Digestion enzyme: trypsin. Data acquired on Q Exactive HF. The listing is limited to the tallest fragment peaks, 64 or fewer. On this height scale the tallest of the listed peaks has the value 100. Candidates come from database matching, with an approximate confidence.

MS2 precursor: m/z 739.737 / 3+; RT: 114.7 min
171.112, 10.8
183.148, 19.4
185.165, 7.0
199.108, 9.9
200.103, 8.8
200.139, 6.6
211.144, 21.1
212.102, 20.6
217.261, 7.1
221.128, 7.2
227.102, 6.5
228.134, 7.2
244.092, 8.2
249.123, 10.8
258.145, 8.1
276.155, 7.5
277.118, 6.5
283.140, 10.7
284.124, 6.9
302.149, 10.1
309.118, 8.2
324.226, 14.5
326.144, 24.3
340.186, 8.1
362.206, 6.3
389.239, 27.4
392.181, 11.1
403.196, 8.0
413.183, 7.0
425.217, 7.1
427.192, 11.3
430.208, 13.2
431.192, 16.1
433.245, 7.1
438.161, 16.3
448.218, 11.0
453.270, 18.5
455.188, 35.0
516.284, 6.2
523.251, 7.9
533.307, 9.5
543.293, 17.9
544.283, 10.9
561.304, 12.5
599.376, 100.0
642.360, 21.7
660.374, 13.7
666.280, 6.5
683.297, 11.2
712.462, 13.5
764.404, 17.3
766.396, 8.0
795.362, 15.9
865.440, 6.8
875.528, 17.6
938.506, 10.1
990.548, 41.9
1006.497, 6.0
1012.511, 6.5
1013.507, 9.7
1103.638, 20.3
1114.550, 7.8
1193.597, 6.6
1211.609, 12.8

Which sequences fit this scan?
QATFIVPNNEIDYIPILEK
Confidence: very likely

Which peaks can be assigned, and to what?
183.15 is internal-IP-28, 200.10 is b2, 211.14 is internal-IP, 212.10 is internal-PN, 221.13 is internal-TF-28, 244.09 is internal-NE, 249.12 is internal-TF, 258.15 is y2-18, 276.16 is y2, 283.14 is b3-18, 284.12 is b3-17, 324.23 is internal-IPI, 326.14 is internal-PNN, 362.21 is internal-TFI, 389.24 is y3, 392.18 is internal-IDY, 425.22 is internal-VPNN, 430.21 is b4-18, 431.19 is b4-17, 433.25 is internal-ATFI, 448.22 is b4, 453.27 is internal-PILE, 455.19 is internal-PNNE, 533.31 is a5, 543.29 is b5-18, 544.28 is b5-17, 561.30 is b5, 599.38 is y5, 642.36 is b6-18, 660.37 is b6, 683.30 is internal-PNNEID, 712.46 is y6, 875.53 is y7, 990.55 is y8, 1103.64 is y9, 1114.55 is b10

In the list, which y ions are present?
y2, y3, y5, y6, y7, y8 and y9.

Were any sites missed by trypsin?
It has none.

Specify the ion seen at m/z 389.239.
The ion observed at m/z 389.239 is y3. It represents the last 3 residues (LEK), charge 1+.